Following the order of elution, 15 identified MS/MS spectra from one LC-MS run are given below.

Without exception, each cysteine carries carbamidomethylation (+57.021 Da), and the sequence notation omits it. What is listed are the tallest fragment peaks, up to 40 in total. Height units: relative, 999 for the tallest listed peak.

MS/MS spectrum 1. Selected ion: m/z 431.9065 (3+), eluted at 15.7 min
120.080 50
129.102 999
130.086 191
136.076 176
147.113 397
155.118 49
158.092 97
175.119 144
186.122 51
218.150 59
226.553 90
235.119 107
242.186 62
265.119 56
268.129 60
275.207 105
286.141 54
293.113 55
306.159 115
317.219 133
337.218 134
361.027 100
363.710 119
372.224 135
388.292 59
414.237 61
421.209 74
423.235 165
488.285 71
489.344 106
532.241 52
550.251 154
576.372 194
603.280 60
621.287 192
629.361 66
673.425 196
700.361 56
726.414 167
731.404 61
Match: KYEEAPSTLKK, near certain
Chemical formula: C58H96N14O19
Error: +0.0 ppm
Bond coverage: 8 of 10
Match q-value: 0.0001
Measured neutral mass: 1292.698 Da
Stretches of unproven order: K1-E3
Peak identities:
120.080 50 ?
129.102 999 y1-H2O
130.086 191 y1-NH3
136.076 176 imm. Y
147.113 397 y1
155.118 49 ?
158.092 97 ?
175.119 144 ?
186.122 51 ?
218.150 59 ?
226.553 90 ?
235.119 107 ?
242.186 62 ?
265.119 56 ?
268.129 60 internal PST-H2O
275.207 105 y2
286.141 54 internal PST
293.113 55 ?
306.159 115 ?
317.219 133 ?
337.218 134 y6^2+
361.027 100 ?
363.710 119 ?
372.224 135 ?
388.292 59 y3
414.237 61 ?
421.209 74 b3
423.235 165 ?
488.285 71 ?
489.344 106 y4
532.241 52 b4-H2O
550.251 154 b4
576.372 194 y5
603.280 60 b5-H2O
621.287 192 b5
629.361 66 ?
673.425 196 y6
700.361 56 ?
726.414 167 ?
731.404 61 ?

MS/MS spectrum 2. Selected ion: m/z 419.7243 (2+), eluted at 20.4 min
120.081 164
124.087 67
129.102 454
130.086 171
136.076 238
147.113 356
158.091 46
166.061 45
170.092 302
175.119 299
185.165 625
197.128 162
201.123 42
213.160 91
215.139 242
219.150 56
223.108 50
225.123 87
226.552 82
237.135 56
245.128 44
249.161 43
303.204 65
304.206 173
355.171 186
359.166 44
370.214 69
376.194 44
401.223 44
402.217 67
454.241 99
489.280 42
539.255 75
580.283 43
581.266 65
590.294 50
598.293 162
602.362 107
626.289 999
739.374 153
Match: VISYNSR, near certain
Chemical formula: C36H59N11O12
Error: -0.5 ppm
Bond coverage: 5 of 6
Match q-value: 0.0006
Measured neutral mass: 837.434 Da
Stretches of unproven order: N5-S6
Peak identities:
120.081 164 ?
124.087 67 ?
129.102 454 ?
130.086 171 ?
136.076 238 imm. Y
147.113 356 ?
158.091 46 y1-NH3
166.061 45 ?
170.092 302 ?
175.119 299 y1
185.165 625 a2
197.128 162 ?
201.123 42 internal IS
213.160 91 b2
215.139 242 ?
219.150 56 ?
223.108 50 ?
225.123 87 ?
226.552 82 ?
237.135 56 ?
245.128 44 ?
249.161 43 ?
303.204 65 ?
304.206 173 ?
355.171 186 ?
359.166 44 y3-NH3
370.214 69 ?
376.194 44 y3
401.223 44 ?
402.217 67 ?
454.241 99 ?
489.280 42 ?
539.255 75 y4
580.283 43 ?
581.266 65 ?
590.294 50 ?
598.293 162 ?
602.362 107 ?
626.289 999 y5
739.374 153 y6

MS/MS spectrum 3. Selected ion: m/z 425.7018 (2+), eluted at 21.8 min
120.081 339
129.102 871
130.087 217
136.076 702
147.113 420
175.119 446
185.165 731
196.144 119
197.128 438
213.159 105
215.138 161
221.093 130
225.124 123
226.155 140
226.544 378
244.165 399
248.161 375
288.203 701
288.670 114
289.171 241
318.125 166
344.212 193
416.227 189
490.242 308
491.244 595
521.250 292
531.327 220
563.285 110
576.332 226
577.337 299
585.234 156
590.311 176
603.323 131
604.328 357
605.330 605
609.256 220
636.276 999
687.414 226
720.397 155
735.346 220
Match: QLDMDTK, very likely
Chemical formula: C34H59N9O14S
Error: -1.4 ppm
Bond coverage: 3 of 6
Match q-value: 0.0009
Measured neutral mass: 849.389 Da
Stretches of unproven order: Q1-L2, D3-D5
Peak identities:
120.081 339 ?
129.102 871 y1-H2O
130.087 217 y1-NH3
136.076 702 ?
147.113 420 y1
175.119 446 ?
185.165 731 ?
196.144 119 ?
197.128 438 ?
213.159 105 ?
215.138 161 ?
221.093 130 ?
225.124 123 b2-NH3
226.155 140 ?
226.544 378 ?
244.165 399 ?
248.161 375 y2
288.203 701 ?
288.670 114 ?
289.171 241 ?
318.125 166 ?
344.212 193 ?
416.227 189 ?
490.242 308 ?
491.244 595 ?
521.250 292 ?
531.327 220 ?
563.285 110 ?
576.332 226 ?
577.337 299 ?
585.234 156 b5-H2O
590.311 176 ?
603.323 131 ?
604.328 357 ?
605.330 605 ?
609.256 220 y5
636.276 999 ?
687.414 226 ?
720.397 155 ?
735.346 220 ?

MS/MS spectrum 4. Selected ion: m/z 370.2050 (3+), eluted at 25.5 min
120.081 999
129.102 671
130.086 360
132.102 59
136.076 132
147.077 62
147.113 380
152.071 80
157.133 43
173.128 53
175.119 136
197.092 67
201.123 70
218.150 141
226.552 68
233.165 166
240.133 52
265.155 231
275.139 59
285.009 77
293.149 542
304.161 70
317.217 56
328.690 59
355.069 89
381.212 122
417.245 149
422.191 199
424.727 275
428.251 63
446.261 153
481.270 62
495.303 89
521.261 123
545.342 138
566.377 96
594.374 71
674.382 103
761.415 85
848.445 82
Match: FLSSEKIER, near certain
Chemical formula: C49H81N13O16
Error: +0.7 ppm
Bond coverage: 8 of 8
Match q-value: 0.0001
Measured neutral mass: 1107.593 Da
Stretches of unproven order: none
Peak identities:
120.081 999 imm. F
129.102 671 ?
130.086 360 ?
132.102 59 ?
136.076 132 ?
147.077 62 ?
147.113 380 ?
152.071 80 ?
157.133 43 ?
173.128 53 ?
175.119 136 y1
197.092 67 ?
201.123 70 ?
218.150 141 ?
226.552 68 ?
233.165 166 a2
240.133 52 ?
265.155 231 ?
275.139 59 ?
285.009 77 ?
293.149 542 ?
304.161 70 y2
317.217 56 ?
328.690 59 y5-H2O^2+
355.069 89 ?
381.212 122 y6^2+
417.245 149 y3
422.191 199 ?
424.727 275 y7^2+
428.251 63 ?
446.261 153 ?
481.270 62 y8^2+
495.303 89 ?
521.261 123 ?
545.342 138 y4
566.377 96 ?
594.374 71 ?
674.382 103 y5
761.415 85 y6
848.445 82 y7

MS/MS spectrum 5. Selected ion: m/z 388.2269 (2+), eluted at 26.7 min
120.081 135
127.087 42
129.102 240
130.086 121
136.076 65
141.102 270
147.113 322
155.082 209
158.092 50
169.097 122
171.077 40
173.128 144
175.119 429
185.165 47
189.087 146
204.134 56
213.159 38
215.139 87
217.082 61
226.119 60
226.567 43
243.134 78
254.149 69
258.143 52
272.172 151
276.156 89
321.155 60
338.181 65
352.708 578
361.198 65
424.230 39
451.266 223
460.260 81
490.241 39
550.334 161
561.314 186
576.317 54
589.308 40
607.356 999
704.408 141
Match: APGVIYR, near certain
Chemical formula: C36H58N10O9
Error: +0.5 ppm
Bond coverage: 6 of 6
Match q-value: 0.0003
Measured neutral mass: 774.439 Da
Stretches of unproven order: none
Peak identities:
120.081 135 ?
127.087 42 internal PG-CO
129.102 240 ?
130.086 121 ?
136.076 65 imm. Y
141.102 270 a2
147.113 322 ?
155.082 209 internal PG
158.092 50 y1-NH3
169.097 122 b2
171.077 40 ?
173.128 144 ?
175.119 429 y1
185.165 47 internal VI-CO
189.087 146 ?
204.134 56 ?
213.159 38 internal VI
215.139 87 ?
217.082 61 ?
226.119 60 b3
226.567 43 ?
243.134 78 ?
254.149 69 internal PGV
258.143 52 ?
272.172 151 ?
276.156 89 ?
321.155 60 y2-NH3
338.181 65 y2
352.708 578 y6^2+
361.198 65 ?
424.230 39 ?
451.266 223 y3
460.260 81 ?
490.241 39 ?
550.334 161 y4
561.314 186 ?
576.317 54 ?
589.308 40 ?
607.356 999 y5
704.408 141 y6

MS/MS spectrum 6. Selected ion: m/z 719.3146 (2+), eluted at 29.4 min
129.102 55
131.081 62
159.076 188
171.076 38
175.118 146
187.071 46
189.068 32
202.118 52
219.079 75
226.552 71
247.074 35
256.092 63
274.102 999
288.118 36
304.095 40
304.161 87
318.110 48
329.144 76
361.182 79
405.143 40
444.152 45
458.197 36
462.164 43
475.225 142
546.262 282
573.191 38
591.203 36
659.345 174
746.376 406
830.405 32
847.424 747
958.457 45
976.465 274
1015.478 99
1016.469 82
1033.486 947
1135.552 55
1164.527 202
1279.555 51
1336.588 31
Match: TGDMGETSLANGER, near certain
Chemical formula: C55H92N18O25S
Error: -3.8 ppm
Bond coverage: 12 of 13
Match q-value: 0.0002
Measured neutral mass: 1436.615 Da
Stretches of unproven order: T1-G2
Peak identities:
129.102 55 ?
131.081 62 a2
159.076 188 b2
171.076 38 ?
175.118 146 y1
187.071 46 internal GE
189.068 32 internal MG
202.118 52 ?
219.079 75 internal DM-CO
226.552 71 ?
247.074 35 internal DM
256.092 63 b3-H2O
274.102 999 b3
288.118 36 internal GET
304.095 40 internal GDM
304.161 87 y2
318.110 48 internal MGE
329.144 76 ?
361.182 79 y3
405.143 40 b4
444.152 45 b5-H2O
458.197 36 y4-NH3
462.164 43 b5
475.225 142 y4
546.262 282 y5
573.191 38 b6-H2O
591.203 36 b6
659.345 174 y6
746.376 406 y7
830.405 32 y8-NH3
847.424 747 y8
958.457 45 y9-H2O
976.465 274 y9
1015.478 99 y10-H2O
1016.469 82 y10-NH3
1033.486 947 y10
1135.552 55 ?
1164.527 202 y11
1279.555 51 y12
1336.588 31 ?

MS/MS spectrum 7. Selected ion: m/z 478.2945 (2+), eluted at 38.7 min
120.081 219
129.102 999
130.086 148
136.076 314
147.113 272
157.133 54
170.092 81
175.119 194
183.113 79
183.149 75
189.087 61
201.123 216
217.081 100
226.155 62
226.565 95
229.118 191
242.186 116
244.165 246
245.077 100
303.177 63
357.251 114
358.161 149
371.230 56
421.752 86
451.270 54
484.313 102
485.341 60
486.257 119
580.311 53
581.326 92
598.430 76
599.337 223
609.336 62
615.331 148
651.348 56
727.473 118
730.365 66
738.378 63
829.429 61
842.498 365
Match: IDELKLPK, near certain
Chemical formula: C44H78N10O13
Error: -0.6 ppm
Bond coverage: 7 of 7
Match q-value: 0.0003
Measured neutral mass: 954.574 Da
Stretches of unproven order: none
Peak identities:
120.081 219 ?
129.102 999 y1-H2O
130.086 148 y1-NH3
136.076 314 ?
147.113 272 y1
157.133 54 ?
170.092 81 ?
175.119 194 ?
183.113 79 ?
183.149 75 ?
189.087 61 ?
201.123 216 a2
217.081 100 internal DE-CO
226.155 62 y2-H2O
226.565 95 ?
229.118 191 b2
242.186 116 internal LK
244.165 246 y2
245.077 100 internal DE
303.177 63 ?
357.251 114 y3
358.161 149 b3
371.230 56 internal ELK
421.752 86 y7^2+
451.270 54 ?
484.313 102 internal ELKL
485.341 60 y4
486.257 119 internal DELK
580.311 53 ?
581.326 92 b5-H2O
598.430 76 y5
599.337 223 b5
609.336 62 ?
615.331 148 ?
651.348 56 ?
727.473 118 y6
730.365 66 ?
738.378 63 ?
829.429 61 ?
842.498 365 y7

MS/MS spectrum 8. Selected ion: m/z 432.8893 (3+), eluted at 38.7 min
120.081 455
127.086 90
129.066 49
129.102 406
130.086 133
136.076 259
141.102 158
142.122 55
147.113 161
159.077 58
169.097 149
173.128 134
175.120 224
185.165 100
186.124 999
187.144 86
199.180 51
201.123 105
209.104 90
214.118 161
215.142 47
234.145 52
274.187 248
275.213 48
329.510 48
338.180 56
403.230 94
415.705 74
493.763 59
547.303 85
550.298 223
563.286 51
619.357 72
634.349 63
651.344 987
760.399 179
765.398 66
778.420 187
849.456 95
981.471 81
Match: LTTSEMDIMKK, very likely
Chemical formula: C54H97N13O19S2
Error: -0.3 ppm
Bond coverage: 6 of 10
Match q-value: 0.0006
Measured neutral mass: 1295.646 Da
Stretches of unproven order: L1-T2, S4-E5, D7-M9
Peak identities:
120.081 455 ?
127.086 90 ?
129.066 49 ?
129.102 406 y1-H2O
130.086 133 y1-NH3
136.076 259 ?
141.102 158 ?
142.122 55 ?
147.113 161 y1
159.077 58 ?
169.097 149 ?
173.128 134 ?
175.120 224 ?
185.165 100 ?
186.124 999 ?
187.144 86 a2
199.180 51 ?
201.123 105 ?
209.104 90 ?
214.118 161 ?
215.142 47 b2
234.145 52 ?
274.187 248 ?
275.213 48 y2
329.510 48 ?
338.180 56 ?
403.230 94 ?
415.705 74 ?
493.763 59 ?
547.303 85 ?
550.298 223 ?
563.286 51 ?
619.357 72 ?
634.349 63 y5
651.344 987 ?
760.399 179 ?
765.398 66 y6
778.420 187 ?
849.456 95 ?
981.471 81 y8

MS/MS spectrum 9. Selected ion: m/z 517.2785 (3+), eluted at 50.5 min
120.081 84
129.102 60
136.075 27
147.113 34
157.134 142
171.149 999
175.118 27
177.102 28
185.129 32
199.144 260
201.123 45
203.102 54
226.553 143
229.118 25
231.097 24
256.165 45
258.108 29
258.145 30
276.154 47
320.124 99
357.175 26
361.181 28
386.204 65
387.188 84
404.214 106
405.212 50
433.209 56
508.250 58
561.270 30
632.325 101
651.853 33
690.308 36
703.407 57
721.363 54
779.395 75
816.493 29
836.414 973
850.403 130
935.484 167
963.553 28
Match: TEQEVFLGKELTR, very likely
Chemical formula: C68H112N18O23
Error: -0.7 ppm
Bond coverage: 5 of 12
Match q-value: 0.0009
Measured neutral mass: 1548.814 Da
Stretches of unproven order: T1-E2, Q3-V5, G8-T12
Peak identities:
120.081 84 imm. F
129.102 60 ?
136.075 27 ?
147.113 34 ?
157.134 142 ?
171.149 999 ?
175.118 27 y1
177.102 28 ?
185.129 32 ?
199.144 260 ?
201.123 45 ?
203.102 54 a2
226.553 143 ?
229.118 25 ?
231.097 24 b2
256.165 45 ?
258.108 29 ?
258.145 30 ?
276.154 47 ?
320.124 99 ?
357.175 26 ?
361.181 28 ?
386.204 65 ?
387.188 84 ?
404.214 106 ?
405.212 50 ?
433.209 56 ?
508.250 58 ?
561.270 30 ?
632.325 101 ?
651.853 33 y11-NH3^2+
690.308 36 ?
703.407 57 y6
721.363 54 ?
779.395 75 ?
816.493 29 y7
836.414 973 ?
850.403 130 ?
935.484 167 ?
963.553 28 y8
Probable second peptide in the scan: VVGFDIQEK, charge 2, m/z 517.78; its peaks: 147.113: y1 | 199.144: b2 | 256.165: b3 | 276.154: y2 | 404.214: y3 | 632.325: y5 | 779.395: y6 | 836.414: y7 | 935.484: y8

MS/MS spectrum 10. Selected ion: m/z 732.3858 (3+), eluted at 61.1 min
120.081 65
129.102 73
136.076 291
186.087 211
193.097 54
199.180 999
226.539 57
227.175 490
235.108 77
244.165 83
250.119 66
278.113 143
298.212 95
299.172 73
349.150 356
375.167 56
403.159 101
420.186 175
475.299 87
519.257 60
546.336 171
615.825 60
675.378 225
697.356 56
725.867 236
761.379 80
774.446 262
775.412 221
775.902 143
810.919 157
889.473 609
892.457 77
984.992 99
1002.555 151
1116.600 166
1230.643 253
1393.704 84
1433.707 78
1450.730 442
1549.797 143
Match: IIANYAVGYNNIDVEAATRK, near certain
Chemical formula: C97H155N27O31
Error: -1.2 ppm
Bond coverage: 15 of 19
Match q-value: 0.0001
Measured neutral mass: 2194.136 Da
Stretches of unproven order: A17-K20
Peak identities:
120.081 65 ?
129.102 73 y1-H2O
136.076 291 imm. Y
186.087 211 internal AN
193.097 54 ?
199.180 999 a2
226.539 57 ?
227.175 490 b2
235.108 77 internal YA
244.165 83 ?
250.119 66 internal NY-CO
278.113 143 internal NY
298.212 95 b3
299.172 73 internal IAN
349.150 356 internal ANY
375.167 56 ?
403.159 101 ?
420.186 175 internal ANYA
475.299 87 y4
519.257 60 ?
546.336 171 y5
615.825 60 y11^2+
675.378 225 y6
697.356 56 y12^2+
725.867 236 y13^2+
761.379 80 ?
774.446 262 y7
775.412 221 ?
775.902 143 ?
810.919 157 y15^2+
889.473 609 y8
892.457 77 y16^2+
984.992 99 y18^2+
1002.555 151 y9
1116.600 166 y10
1230.643 253 y11
1393.704 84 y12
1433.707 78 y13-NH3
1450.730 442 y13
1549.797 143 y14

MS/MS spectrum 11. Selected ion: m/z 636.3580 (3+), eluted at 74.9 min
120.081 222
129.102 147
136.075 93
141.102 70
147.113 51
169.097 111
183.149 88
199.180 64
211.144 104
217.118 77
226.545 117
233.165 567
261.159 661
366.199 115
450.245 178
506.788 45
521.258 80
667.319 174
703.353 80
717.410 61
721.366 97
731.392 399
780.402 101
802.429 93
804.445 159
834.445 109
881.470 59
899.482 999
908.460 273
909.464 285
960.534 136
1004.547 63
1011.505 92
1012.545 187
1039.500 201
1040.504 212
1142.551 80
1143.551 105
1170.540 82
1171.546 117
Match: NPHVSSVILGVSSLEQLK, very likely
Chemical formula: C84H143N23O27
Error: -0.1 ppm
Bond coverage: 7 of 17
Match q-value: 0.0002
Measured neutral mass: 1906.052 Da
Stretches of unproven order: N1-V7, S13-L17
Peak identities:
120.081 222 ?
129.102 147 y1-H2O
136.075 93 ?
141.102 70 ?
147.113 51 y1
169.097 111 ?
183.149 88 ?
199.180 64 ?
211.144 104 ?
217.118 77 ?
226.545 117 ?
233.165 567 ?
261.159 661 ?
366.199 115 ?
450.245 178 ?
506.788 45 ?
521.258 80 ?
667.319 174 ?
703.353 80 b7-H2O
717.410 61 y6
721.366 97 b7
731.392 399 ?
780.402 101 ?
802.429 93 ?
804.445 159 y7
834.445 109 b8
881.470 59 ?
899.482 999 ?
908.460 273 ?
909.464 285 ?
960.534 136 y9
1004.547 63 b10
1011.505 92 ?
1012.545 187 ?
1039.500 201 ?
1040.504 212 ?
1142.551 80 ?
1143.551 105 ?
1170.540 82 ?
1171.546 117 ?

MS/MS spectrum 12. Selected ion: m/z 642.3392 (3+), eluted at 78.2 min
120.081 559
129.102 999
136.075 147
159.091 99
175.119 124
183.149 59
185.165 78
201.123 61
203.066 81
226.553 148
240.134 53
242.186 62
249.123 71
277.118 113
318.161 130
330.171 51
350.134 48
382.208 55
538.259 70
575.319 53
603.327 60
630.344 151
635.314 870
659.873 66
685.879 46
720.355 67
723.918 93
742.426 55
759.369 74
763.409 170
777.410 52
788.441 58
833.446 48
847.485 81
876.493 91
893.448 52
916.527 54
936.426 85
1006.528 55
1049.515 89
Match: SDFEKLSELLKPYAER, near certain
Chemical formula: C87H137N21O28
Error: +0.8 ppm
Bond coverage: 11 of 15
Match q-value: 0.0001
Measured neutral mass: 1923.996 Da
Stretches of unproven order: S1-D2, S7-E8, Y13-E15
Peak identities:
120.081 559 imm. F
129.102 999 ?
136.075 147 imm. Y
159.091 99 ?
175.119 124 y1
183.149 59 ?
185.165 78 ?
201.123 61 internal LS
203.066 81 b2
226.553 148 ?
240.134 53 ?
242.186 62 internal KL
249.123 71 internal FE-CO
277.118 113 internal FE
318.161 130 y5^2+
330.171 51 ?
350.134 48 b3
382.208 55 y6^2+
538.259 70 y4
575.319 53 ?
603.327 60 y10^2+
630.344 151 ?
635.314 870 y5
659.873 66 y11^2+
685.879 46 ?
720.355 67 b6
723.918 93 y12^2+
742.426 55 ?
759.369 74 ?
763.409 170 y6
777.410 52 ?
788.441 58 y13^2+
833.446 48 ?
847.485 81 ?
876.493 91 y7
893.448 52 ?
916.527 54 ?
936.426 85 b8
1006.528 55 ?
1049.515 89 b9

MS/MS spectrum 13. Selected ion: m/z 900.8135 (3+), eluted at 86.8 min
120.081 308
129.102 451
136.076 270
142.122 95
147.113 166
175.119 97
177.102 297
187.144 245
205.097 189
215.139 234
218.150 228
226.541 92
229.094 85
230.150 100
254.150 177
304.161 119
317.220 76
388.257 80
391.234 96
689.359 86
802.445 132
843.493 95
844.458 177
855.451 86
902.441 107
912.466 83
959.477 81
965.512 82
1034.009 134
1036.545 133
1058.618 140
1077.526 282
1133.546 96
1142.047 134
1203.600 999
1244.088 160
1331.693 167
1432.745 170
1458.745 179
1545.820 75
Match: GFLGDKAIYAYTNDLSKDNILAVAK, very likely
Chemical formula: C123H194N30O38
Error: +0.6 ppm
Bond coverage: 11 of 24
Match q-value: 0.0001
Measured neutral mass: 2699.419 Da
Stretches of unproven order: G1-F2, L3-A7, Y11-L15, S16-K17, D18-L21
Peak identities:
120.081 308 imm. F
129.102 451 y1-H2O
136.076 270 imm. Y
142.122 95 ?
147.113 166 y1
175.119 97 ?
177.102 297 a2
187.144 245 ?
205.097 189 b2
215.139 234 ?
218.150 228 y2
226.541 92 ?
229.094 85 ?
230.150 100 ?
254.150 177 ?
304.161 119 ?
317.220 76 y3
388.257 80 y4
391.234 96 ?
689.359 86 b7
802.445 132 b8
843.493 95 y8
844.458 177 ?
855.451 86 ?
902.441 107 ?
912.466 83 ?
959.477 81 ?
965.512 82 b9
1034.009 134 ?
1036.545 133 b10
1058.618 140 y10
1077.526 282 ?
1133.546 96 ?
1142.047 134 ?
1203.600 999 ?
1244.088 160 ?
1331.693 167 ?
1432.745 170 ?
1458.745 179 ?
1545.820 75 ?
Probable second peptide in the scan: LTGFESGADDYLTKPFDNEELLAR, charge 3, m/z 901.10; its peaks: 175.119: y1 | 215.139: b2 | 844.458: y7 | 959.477: y8 | 1203.600: y10 | 1331.693: y11 | 1432.745: y12 | 1545.820: y13

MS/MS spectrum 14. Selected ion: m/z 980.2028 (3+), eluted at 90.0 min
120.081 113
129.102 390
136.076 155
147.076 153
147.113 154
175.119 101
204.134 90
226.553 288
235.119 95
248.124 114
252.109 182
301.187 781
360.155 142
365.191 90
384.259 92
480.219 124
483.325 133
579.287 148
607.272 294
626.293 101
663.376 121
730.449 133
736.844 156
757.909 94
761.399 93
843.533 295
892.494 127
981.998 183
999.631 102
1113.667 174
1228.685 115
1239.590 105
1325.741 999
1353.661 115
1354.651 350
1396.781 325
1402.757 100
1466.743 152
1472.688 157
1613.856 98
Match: KAIAVETEKYYFVAPDNGVLTLVLER, very likely
Chemical formula: C136H216N32O40
Error: +0.5 ppm
Bond coverage: 10 of 25
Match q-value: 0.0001
Measured neutral mass: 2937.587 Da
Stretches of unproven order: K1-A4, E6-V13, G18-V19, T21-E25
Peak identities:
120.081 113 imm. F
129.102 390 ?
136.076 155 imm. Y
147.076 153 ?
147.113 154 ?
175.119 101 y1
204.134 90 ?
226.553 288 ?
235.119 95 ?
248.124 114 ?
252.109 182 ?
301.187 781 ?
360.155 142 ?
365.191 90 ?
384.259 92 b4
480.219 124 ?
483.325 133 b5
579.287 148 ?
607.272 294 ?
626.293 101 ?
663.376 121 y12^2+
730.449 133 y6
736.844 156 ?
757.909 94 ?
761.399 93 ?
843.533 295 y7
892.494 127 ?
981.998 183 ?
999.631 102 y9
1113.667 174 y10
1228.685 115 y11
1239.590 105 ?
1325.741 999 y12
1353.661 115 ?
1354.651 350 ?
1396.781 325 y13
1402.757 100 ?
1466.743 152 ?
1472.688 157 ?
1613.856 98 b14

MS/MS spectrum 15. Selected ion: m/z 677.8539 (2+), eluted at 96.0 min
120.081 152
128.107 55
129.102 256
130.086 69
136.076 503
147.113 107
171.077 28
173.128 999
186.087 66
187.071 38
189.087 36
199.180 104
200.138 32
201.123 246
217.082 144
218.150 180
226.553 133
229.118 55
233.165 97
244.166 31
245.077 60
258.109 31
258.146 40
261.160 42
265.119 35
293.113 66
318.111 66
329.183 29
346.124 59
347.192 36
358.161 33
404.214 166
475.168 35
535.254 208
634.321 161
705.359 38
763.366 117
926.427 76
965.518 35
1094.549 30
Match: FLEFLAENFPK, near certain
Chemical formula: C67H95N13O17
Error: -2.7 ppm
Bond coverage: 6 of 10
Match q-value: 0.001
Measured neutral mass: 1353.693 Da
Stretches of unproven order: F1-L2, F4-L5, E7-F9
Peak identities:
120.081 152 imm. F
128.107 55 ?
129.102 256 y1-H2O
130.086 69 y1-NH3
136.076 503 ?
147.113 107 y1
171.077 28 ?
173.128 999 ?
186.087 66 ?
187.071 38 ?
189.087 36 ?
199.180 104 ?
200.138 32 ?
201.123 246 ?
217.082 144 ?
218.150 180 ?
226.553 133 ?
229.118 55 ?
233.165 97 a2
244.166 31 y2
245.077 60 ?
258.109 31 ?
258.146 40 ?
261.160 42 b2
265.119 35 ?
293.113 66 ?
318.111 66 ?
329.183 29 ?
346.124 59 ?
347.192 36 ?
358.161 33 ?
404.214 166 ?
475.168 35 ?
535.254 208 ?
634.321 161 y5
705.359 38 y6
763.366 117 ?
926.427 76 ?
965.518 35 y8
1094.549 30 y9

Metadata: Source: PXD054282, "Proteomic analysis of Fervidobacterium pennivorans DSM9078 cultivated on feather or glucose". Organism: Fervidobacterium pennivorans DSM 9078. Sample conditions: strain: DSM 9078; genome: CP003260. The proteins underwent trypsin digestion. Instrument used: Orbitrap Exploris 480.